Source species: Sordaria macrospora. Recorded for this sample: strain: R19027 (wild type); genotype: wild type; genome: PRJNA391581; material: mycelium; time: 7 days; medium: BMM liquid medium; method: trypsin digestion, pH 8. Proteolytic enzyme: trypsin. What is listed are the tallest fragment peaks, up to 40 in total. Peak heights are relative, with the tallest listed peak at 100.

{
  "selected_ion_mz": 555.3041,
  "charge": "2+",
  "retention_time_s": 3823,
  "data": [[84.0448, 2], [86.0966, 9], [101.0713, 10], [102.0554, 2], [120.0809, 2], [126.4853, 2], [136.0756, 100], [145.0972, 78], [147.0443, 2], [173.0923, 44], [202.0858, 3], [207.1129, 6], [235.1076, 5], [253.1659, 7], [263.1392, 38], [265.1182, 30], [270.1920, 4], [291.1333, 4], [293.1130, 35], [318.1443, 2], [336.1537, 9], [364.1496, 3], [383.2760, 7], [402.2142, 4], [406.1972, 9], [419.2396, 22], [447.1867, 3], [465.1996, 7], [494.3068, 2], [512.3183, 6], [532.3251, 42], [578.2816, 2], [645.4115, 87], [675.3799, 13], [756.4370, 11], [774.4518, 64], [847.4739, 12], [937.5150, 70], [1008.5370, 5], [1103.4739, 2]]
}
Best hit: TAYELLRPF [0.99]
Modifications: none; Elemental formula: C53H80N12O14; Share of listed intensity explained: 94%; Backbone bonds with an ion: 6 of 8; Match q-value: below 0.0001; Source protein: S-(Hydroxymethyl)glutathione dehydrogenase (SMACR_00118, A0A8S8ZQR7); Position in protein: 280-288; Precursor neutral mass: 1108.594 Da; Cleavage: one end was not made by the enzyme; Stretches of unproven order: T1-A2, P8-F9
Matched peaks: 84.0448 -> Imm-E-H2O | 86.0966 -> Imm-L/I | 102.0554 -> Imm-E | 120.0809 -> Imm-F | 136.0756 -> Imm-Y | 145.0972 -> a2 | 173.0923 -> b2 | 207.1129 -> AY-CO internal | 235.1076 -> AY internal | 263.1392 -> y2 | 265.1182 -> YE-CO internal | 270.1920 -> LR internal | 293.1130 -> YE internal | 318.1443 -> b3-H2O | 336.1537 -> b3 | 364.1496 -> AYE internal | 383.2760 -> LLR internal | 402.2142 -> y3-NH3 | 406.1972 -> YEL internal | 419.2396 -> y3 | 447.1867 -> b4-H2O | 465.1996 -> b4 | 512.3183 -> ELLR internal | 532.3251 -> y4 | 578.2816 -> b5 | 645.4115 -> y5 | 756.4370 -> y6-H2O | 774.4518 -> y6 | 847.4739 -> b7 | 937.5150 -> y7